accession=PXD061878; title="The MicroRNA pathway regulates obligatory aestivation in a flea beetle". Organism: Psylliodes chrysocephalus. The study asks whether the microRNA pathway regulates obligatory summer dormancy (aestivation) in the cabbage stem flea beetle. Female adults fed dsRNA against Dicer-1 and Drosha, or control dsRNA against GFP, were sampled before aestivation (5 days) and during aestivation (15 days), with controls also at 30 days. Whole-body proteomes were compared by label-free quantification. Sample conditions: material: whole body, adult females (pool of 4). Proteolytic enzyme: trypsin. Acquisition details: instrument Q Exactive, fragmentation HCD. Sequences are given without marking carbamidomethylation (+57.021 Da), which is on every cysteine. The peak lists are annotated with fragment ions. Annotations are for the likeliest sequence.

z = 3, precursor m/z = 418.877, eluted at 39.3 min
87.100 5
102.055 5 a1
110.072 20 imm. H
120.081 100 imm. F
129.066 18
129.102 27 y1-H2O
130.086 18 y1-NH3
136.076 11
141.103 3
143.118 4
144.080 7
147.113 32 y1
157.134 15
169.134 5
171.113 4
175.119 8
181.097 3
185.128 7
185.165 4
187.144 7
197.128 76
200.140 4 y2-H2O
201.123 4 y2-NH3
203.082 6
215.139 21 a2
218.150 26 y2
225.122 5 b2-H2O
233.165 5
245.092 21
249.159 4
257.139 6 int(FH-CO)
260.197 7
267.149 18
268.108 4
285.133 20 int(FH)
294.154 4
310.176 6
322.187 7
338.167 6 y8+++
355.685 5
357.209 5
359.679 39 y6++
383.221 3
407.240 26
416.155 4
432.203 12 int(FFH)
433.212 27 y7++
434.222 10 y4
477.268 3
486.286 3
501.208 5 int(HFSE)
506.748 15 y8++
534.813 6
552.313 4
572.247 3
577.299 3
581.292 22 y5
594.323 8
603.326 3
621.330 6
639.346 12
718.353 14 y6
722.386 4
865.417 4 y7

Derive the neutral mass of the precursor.
Computed: 1253.609 Da. Method: (m/z − 1.00728) × 3.

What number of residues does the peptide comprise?
Peptide length = 10 residues.

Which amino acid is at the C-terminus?
That is lysine (K).

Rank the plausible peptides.
EIFFHFSEAK - secure
Likely interfering peptide: HGVIPLSTYLR, charge 3, m/z 419.24; its peaks: 175.119 is y1, 294.154 is b3, 407.240 is b4, 552.313 is y4, 639.346 is y5